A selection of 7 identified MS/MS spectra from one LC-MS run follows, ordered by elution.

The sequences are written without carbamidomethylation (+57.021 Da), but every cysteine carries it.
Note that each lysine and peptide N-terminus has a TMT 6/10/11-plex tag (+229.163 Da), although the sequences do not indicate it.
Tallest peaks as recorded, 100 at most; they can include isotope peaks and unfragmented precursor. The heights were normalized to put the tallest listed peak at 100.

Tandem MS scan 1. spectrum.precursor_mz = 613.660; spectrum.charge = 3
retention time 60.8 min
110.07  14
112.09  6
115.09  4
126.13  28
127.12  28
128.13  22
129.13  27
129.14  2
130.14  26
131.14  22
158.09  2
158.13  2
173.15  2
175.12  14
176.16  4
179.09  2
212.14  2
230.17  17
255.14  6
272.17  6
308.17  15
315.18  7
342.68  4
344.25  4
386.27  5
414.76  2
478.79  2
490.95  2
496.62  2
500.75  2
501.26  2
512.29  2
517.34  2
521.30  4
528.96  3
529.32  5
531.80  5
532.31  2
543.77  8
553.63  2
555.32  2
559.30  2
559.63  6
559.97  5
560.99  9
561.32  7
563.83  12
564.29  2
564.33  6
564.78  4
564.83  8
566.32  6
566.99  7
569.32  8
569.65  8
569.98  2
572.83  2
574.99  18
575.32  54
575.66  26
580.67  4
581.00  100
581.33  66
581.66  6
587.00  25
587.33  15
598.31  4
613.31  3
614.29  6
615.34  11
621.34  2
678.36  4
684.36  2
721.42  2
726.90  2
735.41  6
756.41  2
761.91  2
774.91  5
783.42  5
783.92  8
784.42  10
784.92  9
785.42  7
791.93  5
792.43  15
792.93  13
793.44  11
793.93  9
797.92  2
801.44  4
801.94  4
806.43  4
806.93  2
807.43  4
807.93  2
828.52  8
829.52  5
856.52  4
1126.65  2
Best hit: RNDS(+79.97)TAQQKPR
Match confidence: fairly confident, 90%
Other candidates: RNDS(+79.97)TQAQKPR - doubtful, 5%
Two adjacent residues could be the other way round.
Peaks accounted for (best match): 112.09: R-17 immonium, 126.13: tag reporter, 127.12: tag reporter, 128.13: tag reporter, 129.13: tag reporter, 129.14: tag reporter, 130.14: tag reporter, 131.14: tag reporter, 158.09: y1-17, 175.12: y1, 230.17: whole tag, 255.14: y2-17, 272.17: y2, 308.17: b3^2, 342.68: b4-98^2, 386.27: b1, 478.79: y6^2, 529.32: y7^2, 563.83: y8-98^2, 564.33: y8-98^2 iso1, 564.83: y8-98^2 iso2, 581.00: precursor-98^3, 581.33: precursor-98^3 iso1, 581.66: precursor-98^3 iso2, 598.31: b3-17, 615.34: b3, 621.34: y9-98^2, 678.36: y10-98^2, 684.36: b4-98, 735.41: b9-98^2, 1126.65: y8-98

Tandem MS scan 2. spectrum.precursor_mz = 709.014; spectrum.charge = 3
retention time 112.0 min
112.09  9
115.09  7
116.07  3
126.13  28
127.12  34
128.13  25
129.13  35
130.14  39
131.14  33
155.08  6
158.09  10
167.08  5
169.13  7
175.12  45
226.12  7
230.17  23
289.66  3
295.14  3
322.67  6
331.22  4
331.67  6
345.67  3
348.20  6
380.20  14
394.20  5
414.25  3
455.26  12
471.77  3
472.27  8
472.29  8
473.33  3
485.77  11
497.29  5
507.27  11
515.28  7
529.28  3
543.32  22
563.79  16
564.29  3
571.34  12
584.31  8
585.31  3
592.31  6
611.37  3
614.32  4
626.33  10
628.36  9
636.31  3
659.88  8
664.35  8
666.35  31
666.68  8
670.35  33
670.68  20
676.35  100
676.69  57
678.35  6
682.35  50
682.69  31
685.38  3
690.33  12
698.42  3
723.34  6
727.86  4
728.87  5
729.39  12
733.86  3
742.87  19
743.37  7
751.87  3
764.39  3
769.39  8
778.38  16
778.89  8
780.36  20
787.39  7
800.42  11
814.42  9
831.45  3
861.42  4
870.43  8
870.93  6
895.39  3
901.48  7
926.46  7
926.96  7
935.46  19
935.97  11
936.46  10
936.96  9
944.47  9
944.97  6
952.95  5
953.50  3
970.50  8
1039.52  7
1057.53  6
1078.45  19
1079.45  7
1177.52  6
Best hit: GGAGVGGERSS(+79.97)TAGEAPSLR
Match confidence: fairly confident, 90%
Other candidates: GGAGVGGERS(+79.97)STAGEAPSLR - doubtful, 5%
Localization is not certain.
Peaks accounted for (best match): 112.09: R-17 immonium, 126.13: tag reporter, 127.12: tag reporter, 128.13: tag reporter, 129.13: tag reporter, 130.14: tag reporter, 131.14: tag reporter, 158.09: y1-17, 175.12: y1, 230.17: whole tag, 455.26: y4-17, 472.27: b4, 472.29: y4, 485.77: b9^2, 529.28: b10^2, 543.32: y5, 563.79: b11-98^2, 564.29: b11-98^2 iso1, 571.34: b5, 614.32: b12-98^2, 628.36: b6, 676.35: precursor-98^3, 676.69: precursor-98^3 iso1, 678.35: b14-98^2, 685.38: b7, 728.87: y15-98^2, 729.39: y7, 742.87: b15-98^2, 743.37: b15-98^2 iso1, 778.38: b16-98^2, 778.89: b16-98^2 iso1, 800.42: y8, 814.42: b8, 870.43: b18-98^2, 870.93: b18-98^2 iso1, 901.48: y9, 953.50: b9-17, 970.50: y10-98, 1057.53: y11-98

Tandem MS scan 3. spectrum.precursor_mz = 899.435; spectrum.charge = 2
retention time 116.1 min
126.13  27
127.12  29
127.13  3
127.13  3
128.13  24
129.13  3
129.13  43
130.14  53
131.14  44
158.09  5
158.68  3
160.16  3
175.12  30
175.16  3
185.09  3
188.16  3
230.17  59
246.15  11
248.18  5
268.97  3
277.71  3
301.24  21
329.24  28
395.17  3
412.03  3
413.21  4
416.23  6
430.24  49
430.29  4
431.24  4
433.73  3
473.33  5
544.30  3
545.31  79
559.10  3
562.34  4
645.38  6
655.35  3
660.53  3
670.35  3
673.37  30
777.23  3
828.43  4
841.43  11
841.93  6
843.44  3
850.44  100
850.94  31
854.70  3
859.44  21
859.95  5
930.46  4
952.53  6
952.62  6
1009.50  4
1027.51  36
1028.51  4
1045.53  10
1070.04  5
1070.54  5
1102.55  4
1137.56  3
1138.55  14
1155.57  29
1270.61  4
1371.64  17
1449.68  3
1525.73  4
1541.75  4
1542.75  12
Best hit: VTDQPSTSGVS(+79.97)PSAR
Match confidence: confident, 99%
Peaks accounted for: 126.13: tag reporter, 127.12: tag reporter, 127.13: tag reporter, 127.13: tag reporter, 128.13: tag reporter, 129.13: tag reporter, 129.13: tag reporter, 130.14: tag reporter, 131.14: tag reporter, 158.09: y1-17, 175.12: y1, 185.09: internal PS, 230.17: whole tag, 246.15: y2, 301.24: a1, 329.24: b1, 413.21: y4-17, 430.24: y4, 430.29: b2, 431.24: y4 iso1, 545.31: b3, 645.38: a4, 655.35: b4-18, 673.37: b4, 850.44: precursor-98^2, 850.94: precursor-98^2 iso1, 930.46: y10-98, 1027.51: b8-18, 1028.51: b8-18 iso1, 1045.53: b8, 1102.55: b9, 1155.57: y12-98, 1371.64: y14-98

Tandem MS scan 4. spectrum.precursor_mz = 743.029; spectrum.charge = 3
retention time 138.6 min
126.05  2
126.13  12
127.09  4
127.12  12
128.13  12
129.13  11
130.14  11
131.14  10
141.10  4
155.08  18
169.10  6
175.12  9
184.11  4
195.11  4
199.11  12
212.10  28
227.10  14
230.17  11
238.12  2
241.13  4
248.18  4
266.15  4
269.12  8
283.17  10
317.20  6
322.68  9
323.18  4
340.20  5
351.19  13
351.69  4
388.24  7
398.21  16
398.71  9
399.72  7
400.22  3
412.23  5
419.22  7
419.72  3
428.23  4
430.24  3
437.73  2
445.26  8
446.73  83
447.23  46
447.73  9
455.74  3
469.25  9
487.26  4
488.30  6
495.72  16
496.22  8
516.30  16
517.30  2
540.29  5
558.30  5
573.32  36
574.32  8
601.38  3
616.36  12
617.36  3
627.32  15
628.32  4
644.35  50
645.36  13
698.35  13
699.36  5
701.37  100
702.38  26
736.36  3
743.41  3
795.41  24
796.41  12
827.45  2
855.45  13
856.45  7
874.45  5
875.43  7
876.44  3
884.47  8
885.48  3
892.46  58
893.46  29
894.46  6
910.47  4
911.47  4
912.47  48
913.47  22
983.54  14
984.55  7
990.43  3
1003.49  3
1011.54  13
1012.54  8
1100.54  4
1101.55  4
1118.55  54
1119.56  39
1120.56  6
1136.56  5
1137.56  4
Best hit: SAGAGAGPGGVPEPPAS(+79.97)AGPASR
Match confidence: confident, 99%
Peaks accounted for: 126.13: tag reporter, 127.09: internal GP-28, 127.12: tag reporter, 128.13: tag reporter, 129.13: tag reporter, 130.14: tag reporter, 131.14: tag reporter, 141.10: internal PA-28, 155.08: internal GP, 169.10: internal PA, 175.12: y1, 195.11: internal PP, 199.11: internal PE-28, 212.10: internal GPG, 227.10: internal PE, 230.17: whole tag, 266.15: internal PPA, 269.12: internal GPGG, 317.20: b1, 388.24: b2, 398.21: y9-98^2, 398.71: y9-98^2 iso1, 412.23: y4-18, 430.24: y4, 445.26: b3, 446.73: y10-98^2, 447.23: y10-98^2 iso1, 447.73: y10-98^2 iso2, 469.25: y5-18, 487.26: y5, 488.30: a4, 495.72: y10^2, 496.22: y10^2 iso1, 516.30: b4, 517.30: b4 iso1, 540.29: y6-18, 558.30: y6, 573.32: b5, 574.32: b5 iso1, 616.36: a6, 617.36: a6 iso1, 627.32: y7-98, 628.32: y7-98 iso1, 644.35: b6, 645.36: b6 iso1, 698.35: y8-98, 699.36: y8-98 iso1, 701.37: b7, 702.38: b7 iso1, 795.41: y9-98, 796.41: y9-98 iso1, 827.45: a9, 855.45: b9, 856.45: b9 iso1, 884.47: a10, 885.48: a10 iso1, 892.46: y10-98, 893.46: y10-98 iso1, 894.46: y10-98 iso2, 912.47: b10, 913.47: b10 iso1, 983.54: a11, 984.55: a11 iso1, 990.43: y10, 1011.54: b11, 1012.54: b11 iso1, 1118.55: y12-98, 1119.56: y12-98 iso1, 1120.56: y12-98 iso2

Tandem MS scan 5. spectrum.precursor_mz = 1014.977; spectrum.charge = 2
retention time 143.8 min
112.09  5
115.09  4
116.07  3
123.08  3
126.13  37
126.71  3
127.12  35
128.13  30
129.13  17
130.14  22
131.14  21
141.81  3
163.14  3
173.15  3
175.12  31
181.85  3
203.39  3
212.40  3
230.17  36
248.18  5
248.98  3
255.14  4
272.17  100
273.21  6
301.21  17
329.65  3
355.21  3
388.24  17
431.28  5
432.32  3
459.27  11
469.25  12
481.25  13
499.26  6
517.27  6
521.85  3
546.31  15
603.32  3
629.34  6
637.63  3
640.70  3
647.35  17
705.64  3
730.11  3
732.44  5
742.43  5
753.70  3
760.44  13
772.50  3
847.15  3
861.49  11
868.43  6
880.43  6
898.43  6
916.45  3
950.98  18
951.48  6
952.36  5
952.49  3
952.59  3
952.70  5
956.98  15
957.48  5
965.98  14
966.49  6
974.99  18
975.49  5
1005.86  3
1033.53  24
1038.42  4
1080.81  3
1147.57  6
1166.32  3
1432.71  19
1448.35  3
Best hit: ASASTITGDGGIGDGST(+79.97)PR
Match confidence: fairly confident, 95%
Peaks accounted for: 112.09: R-17 immonium, 126.13: tag reporter, 127.12: tag reporter, 128.13: tag reporter, 129.13: tag reporter, 130.14: tag reporter, 131.14: tag reporter, 175.12: y1, 230.17: whole tag, 255.14: y2-17, 272.17: y2, 273.21: a1, 301.21: b1, 355.21: y3-98, 388.24: b2, 431.28: a3, 459.27: b3, 499.26: y5-98, 546.31: b4, 629.34: b5-18, 647.35: b5, 732.44: a6, 742.43: b6-18, 760.44: b6, 861.49: b7, 898.43: y10-98, 965.98: precursor-98^2, 966.49: precursor-98^2 iso1, 1033.53: b9, 1147.57: b11, 1432.71: b14

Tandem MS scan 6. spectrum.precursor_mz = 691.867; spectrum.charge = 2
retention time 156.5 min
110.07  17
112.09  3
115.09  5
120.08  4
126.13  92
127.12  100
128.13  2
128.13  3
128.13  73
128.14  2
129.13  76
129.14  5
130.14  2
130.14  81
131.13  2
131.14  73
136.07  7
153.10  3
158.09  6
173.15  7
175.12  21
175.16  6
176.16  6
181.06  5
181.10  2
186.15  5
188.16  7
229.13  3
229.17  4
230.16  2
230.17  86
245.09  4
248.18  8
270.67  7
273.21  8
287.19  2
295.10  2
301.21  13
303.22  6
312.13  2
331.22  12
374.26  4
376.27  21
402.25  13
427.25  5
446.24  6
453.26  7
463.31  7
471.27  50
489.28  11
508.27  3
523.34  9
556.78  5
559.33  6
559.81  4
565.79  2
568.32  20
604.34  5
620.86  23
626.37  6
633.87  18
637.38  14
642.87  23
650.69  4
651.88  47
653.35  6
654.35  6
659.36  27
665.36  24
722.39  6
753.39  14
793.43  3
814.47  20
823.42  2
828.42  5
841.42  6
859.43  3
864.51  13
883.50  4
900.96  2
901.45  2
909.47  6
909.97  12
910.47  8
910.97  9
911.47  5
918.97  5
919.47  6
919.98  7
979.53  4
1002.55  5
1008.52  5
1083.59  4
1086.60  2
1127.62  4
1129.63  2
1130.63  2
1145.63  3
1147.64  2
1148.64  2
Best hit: ATS(+79.97)PISSLAAR
Match confidence: confident, 99%
Peaks accounted for: 112.09: R-17 immonium, 126.13: tag reporter, 127.12: tag reporter, 128.13: tag reporter, 128.13: tag reporter, 128.13: tag reporter, 128.14: tag reporter, 129.13: tag reporter, 129.14: tag reporter, 130.14: tag reporter, 130.14: tag reporter, 131.13: tag reporter, 131.14: tag reporter, 158.09: y1-17, 175.12: y1, 229.13: y2-17, 230.17: whole tag, 273.21: a1, 301.21: b1, 374.26: a2, 402.25: b2, 471.27: b3-98, 568.32: b4-98, 604.34: y6, 642.87: precursor-98^2, 814.47: y8, 883.50: y9-98

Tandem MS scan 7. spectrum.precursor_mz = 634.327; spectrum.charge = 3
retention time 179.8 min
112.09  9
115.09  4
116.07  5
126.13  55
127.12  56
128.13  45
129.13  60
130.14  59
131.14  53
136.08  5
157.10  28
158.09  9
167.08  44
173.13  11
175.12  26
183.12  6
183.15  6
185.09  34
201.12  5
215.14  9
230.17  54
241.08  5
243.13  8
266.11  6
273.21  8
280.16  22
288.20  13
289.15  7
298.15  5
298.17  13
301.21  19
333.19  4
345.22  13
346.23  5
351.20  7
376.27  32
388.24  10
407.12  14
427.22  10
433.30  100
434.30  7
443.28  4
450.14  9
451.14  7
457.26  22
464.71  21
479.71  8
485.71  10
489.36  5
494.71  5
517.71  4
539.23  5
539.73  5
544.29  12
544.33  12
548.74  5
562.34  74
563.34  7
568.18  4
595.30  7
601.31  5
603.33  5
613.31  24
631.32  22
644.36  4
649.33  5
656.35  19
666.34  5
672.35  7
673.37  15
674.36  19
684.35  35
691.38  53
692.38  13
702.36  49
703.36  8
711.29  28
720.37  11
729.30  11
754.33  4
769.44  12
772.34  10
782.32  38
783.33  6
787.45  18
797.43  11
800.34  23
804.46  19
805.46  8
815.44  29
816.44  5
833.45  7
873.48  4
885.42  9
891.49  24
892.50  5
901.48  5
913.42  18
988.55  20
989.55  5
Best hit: ASS(+79.97)SSALPSLEEGK
Match confidence: fairly confident, 85%
Other candidates: ASSS(+79.97)SALPSLEEGK - doubtful, 15%
Localization is not certain.
Peaks accounted for (best match): 126.13: tag reporter, 127.12: tag reporter, 128.13: tag reporter, 129.13: tag reporter, 130.14: tag reporter, 131.14: tag reporter, 157.10: internal PS-28, 167.08: internal PS-18, 173.13: internal SL-28, 185.09: internal PS, 201.12: internal SL, 215.14: internal LE-28, 230.17: whole tag, 243.13: internal LE, 273.21: a1, 280.16: internal LPS-18, 298.17: internal LPS, 301.21: b1, 376.27: y1, 388.24: b2, 427.22: internal PSLE, 433.30: y2, 434.30: y2 iso1, 457.26: b3-98, 544.29: b4-98, 544.33: y3-18, 562.34: y3, 563.34: y3 iso1, 631.32: b5-98, 673.37: y4-18, 691.38: y4, 692.38: y4 iso1, 702.36: b6-98, 703.36: b6-98 iso1, 711.29: b5-18, 729.30: b5, 772.34: a6, 782.32: b6-18, 783.33: b6-18 iso1, 800.34: b6, 804.46: y5, 805.46: y5 iso1, 815.44: b7-98, 816.44: b7-98 iso1, 873.48: y6-18, 885.42: a7, 891.49: y6, 892.50: y6 iso1, 913.42: b7, 988.55: y7, 989.55: y7 iso1

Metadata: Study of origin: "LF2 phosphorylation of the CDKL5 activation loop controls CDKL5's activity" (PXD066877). This sample is of Chlamydomonas reinhardtii origin. Flagella proteins separated by SDS-PAGE, in-gel trypsin digestion, TMT 6-plex labelling, high-pH reversed-phase fractionation (8 fractions) or Fe-NTA phosphopeptide enrichment; nanoLC C18 on Q Exactive Plus or Orbitrap Fusion. Proteolytic enzyme: trypsin. MS2 fragmentation method: HCD.